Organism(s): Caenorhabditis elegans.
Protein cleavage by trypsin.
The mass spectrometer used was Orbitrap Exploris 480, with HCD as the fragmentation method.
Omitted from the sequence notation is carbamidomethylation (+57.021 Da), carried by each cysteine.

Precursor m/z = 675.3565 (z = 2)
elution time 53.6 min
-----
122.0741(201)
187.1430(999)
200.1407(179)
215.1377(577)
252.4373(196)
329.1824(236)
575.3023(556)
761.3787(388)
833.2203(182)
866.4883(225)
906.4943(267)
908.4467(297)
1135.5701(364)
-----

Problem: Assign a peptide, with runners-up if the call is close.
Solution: TINIFWPTTEK [0.99]

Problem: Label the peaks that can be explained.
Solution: a2 = 187.1430, b2 = 215.1377, b3 = 329.1824, y5 = 575.3023, y6 = 761.3787, y7 = 908.4467, y9 = 1135.5701

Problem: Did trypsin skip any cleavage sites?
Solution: No, none.

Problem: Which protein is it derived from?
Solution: F-box domain-containing protein (pes-2.1, G5ECQ5), residues 105 to 115.

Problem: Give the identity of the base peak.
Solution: m/z 187.1430, ion a2, the first 2 residues (TI), charge 1+, minus CO.